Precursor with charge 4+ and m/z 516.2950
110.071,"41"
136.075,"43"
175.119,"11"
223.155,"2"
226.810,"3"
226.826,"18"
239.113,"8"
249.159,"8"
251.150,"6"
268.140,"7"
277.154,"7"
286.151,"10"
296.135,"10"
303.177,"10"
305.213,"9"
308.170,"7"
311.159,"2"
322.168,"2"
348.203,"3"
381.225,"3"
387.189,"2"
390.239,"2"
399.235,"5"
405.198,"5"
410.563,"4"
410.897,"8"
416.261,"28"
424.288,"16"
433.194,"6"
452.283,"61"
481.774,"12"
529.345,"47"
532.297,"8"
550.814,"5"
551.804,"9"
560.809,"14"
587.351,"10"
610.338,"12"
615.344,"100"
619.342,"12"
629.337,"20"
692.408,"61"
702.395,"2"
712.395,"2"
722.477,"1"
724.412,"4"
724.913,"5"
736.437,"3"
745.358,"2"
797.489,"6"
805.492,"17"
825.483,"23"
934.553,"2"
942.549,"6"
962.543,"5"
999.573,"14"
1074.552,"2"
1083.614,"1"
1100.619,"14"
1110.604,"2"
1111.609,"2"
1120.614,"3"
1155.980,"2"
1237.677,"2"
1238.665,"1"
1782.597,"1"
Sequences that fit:
1. (+304.21)-FYPLHTGHIYLIQR [0.99]
Intensity explained: 90%; Backbone bonds with an ion: 13 of 13; Measured neutral mass: 2061.151 Da
Assigned peaks:
- imm(H), 110.071
- imm(Y), 136.075
- y1, 175.119
- int LH-CO, 223.155
- int HT, 239.113
- int IY-CO, 249.159
- int LH, 251.150
- int IY, 277.154
- y2-NH3, 286.151
- int HTG, 296.135
- y2, 303.177
- intact tag, 305.213
- int GHI, 308.170
- int PLH, 348.203
- int IYL, 390.239
- y3-NH3, 399.235
- y3, 416.261
- a1, 424.288
- int HTGH, 433.194
- b1, 452.283
- b5++, 481.774
- y4, 529.345
- b6++, 532.297
- y9++, 550.814
- b7-H2O++, 551.804
- b7++, 560.809
- a2, 587.351
- y10-H2O++, 610.338
- b2, 615.344
- y10++, 619.342
- b8++, 629.337
- y5, 692.408
- b3, 712.395
- y12++, 724.412
- y12++ isotope, 724.913
- a4, 797.489
- y6, 805.492
- b4, 825.483
- y7, 942.549
- b5, 962.543
- y8, 999.573
- y9, 1100.619
- b7, 1120.614
- y10, 1237.677

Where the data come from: Proteins were subjected to digestion with trypsin. The data come from Orbitrap Fusion Lumos.